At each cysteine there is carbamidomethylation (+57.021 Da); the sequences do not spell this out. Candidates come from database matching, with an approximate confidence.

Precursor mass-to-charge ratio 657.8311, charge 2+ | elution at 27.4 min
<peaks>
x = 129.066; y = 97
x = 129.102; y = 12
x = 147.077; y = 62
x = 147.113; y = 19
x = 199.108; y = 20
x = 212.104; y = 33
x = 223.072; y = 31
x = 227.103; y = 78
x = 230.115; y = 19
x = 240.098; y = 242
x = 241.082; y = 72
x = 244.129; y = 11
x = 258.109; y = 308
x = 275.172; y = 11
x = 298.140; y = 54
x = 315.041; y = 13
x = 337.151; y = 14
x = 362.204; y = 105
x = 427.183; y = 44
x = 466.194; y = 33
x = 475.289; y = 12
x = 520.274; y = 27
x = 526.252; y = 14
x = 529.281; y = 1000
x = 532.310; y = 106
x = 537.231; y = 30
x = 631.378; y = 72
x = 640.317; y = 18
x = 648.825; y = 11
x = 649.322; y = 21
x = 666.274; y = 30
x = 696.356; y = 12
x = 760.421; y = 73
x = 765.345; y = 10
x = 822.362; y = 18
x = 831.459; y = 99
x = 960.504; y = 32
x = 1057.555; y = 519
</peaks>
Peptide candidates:
1. EQPEAEVGISQK - 99%
Calculated mass: 1313.6463 Da
Intensity explained: 92%
From protein: Ankyrin repeat and MYND domain-containing protein 2 (ANKMY2, Q8IV38)
Location: 394-405
Stretches of unproven order: E1-Q2
Annotation: 147.113 [y(1)]; 275.172 [y(2)]; 362.204 [y(3)]; 475.289 [y(4)]; 532.310 [y(5)]; 631.378 [y(6)]; 760.421 [y(7)]; 831.459 [y(8)]; 960.504 [y(9)]; 1057.555 [y(10)]; 529.281 [y(10)^2]; 258.109 [b(2)]; 129.102 [y(1)-H2O]; 520.274 [y(10)-H2O^2]; 240.098 [b(2)-H2O]; 241.082 [b(2)-NH3]; 337.151 [b(3)-H2O]; 466.194 [b(4)-H2O]; 537.231 [b(5)-H2O]; 666.274 [b(6)-H2O]; 765.345 [b(7)-H2O]; 822.362 [b(8)-H2O]; 230.115 [a(2)]; 648.825 [prec-H2O^2]; 649.322 [prec-NH3^2]; 199.108 [int PE-CO]; 227.103 [int PE]; 298.140 [int PEA]; 427.183 [int PEAE]; 526.252 [int PEAEV]

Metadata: The sample was prepared from Homo sapiens. Precursors were fragmented using HCD.